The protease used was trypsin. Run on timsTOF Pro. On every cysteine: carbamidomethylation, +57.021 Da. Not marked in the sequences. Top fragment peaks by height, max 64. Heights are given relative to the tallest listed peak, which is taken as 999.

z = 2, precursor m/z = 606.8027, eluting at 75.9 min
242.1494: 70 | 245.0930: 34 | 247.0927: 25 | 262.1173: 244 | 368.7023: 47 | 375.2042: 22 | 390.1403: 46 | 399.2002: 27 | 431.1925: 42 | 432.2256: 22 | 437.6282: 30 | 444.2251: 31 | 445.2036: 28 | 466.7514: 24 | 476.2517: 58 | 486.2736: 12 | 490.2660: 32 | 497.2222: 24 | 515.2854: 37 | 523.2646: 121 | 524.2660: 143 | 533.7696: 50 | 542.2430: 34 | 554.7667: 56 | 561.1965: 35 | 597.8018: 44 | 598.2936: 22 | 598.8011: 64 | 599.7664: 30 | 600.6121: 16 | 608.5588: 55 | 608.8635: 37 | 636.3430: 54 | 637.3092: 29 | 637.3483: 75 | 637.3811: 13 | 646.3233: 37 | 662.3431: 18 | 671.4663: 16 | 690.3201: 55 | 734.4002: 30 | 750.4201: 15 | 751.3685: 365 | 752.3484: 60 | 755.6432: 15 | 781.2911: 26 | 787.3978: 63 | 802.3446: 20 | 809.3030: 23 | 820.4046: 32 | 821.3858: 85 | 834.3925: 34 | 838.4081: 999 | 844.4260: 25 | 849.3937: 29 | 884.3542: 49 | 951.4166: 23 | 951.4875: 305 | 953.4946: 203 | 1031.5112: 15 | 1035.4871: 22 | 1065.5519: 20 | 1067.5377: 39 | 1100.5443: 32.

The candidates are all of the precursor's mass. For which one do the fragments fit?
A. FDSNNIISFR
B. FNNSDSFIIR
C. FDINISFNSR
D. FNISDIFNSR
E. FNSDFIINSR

Selected: D, FNISDIFNSR. Series b and y, matched ions: 1 for A, 5 for B, 2 for C, 9 for D and 4 for E.

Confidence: 0.99
Fragment matches:
- y4, 523.2646
- y5, 636.3430
- y6, 751.3685
- y7, 838.4081
- y8, 951.4875
- y8²⁺, 476.2517
- y9, 1065.5519
- b2, 262.1173
- b3, 375.2042
- y7-H2O, 820.4046
- y7-NH3, 821.3858
- y9-H2O²⁺, 524.2660
- b2-NH3, 245.0930
- b4-H2O, 444.2251
- b4-NH3, 445.2036
- prec-H2O²⁺, 597.8018
- prec-NH3²⁺, 598.2936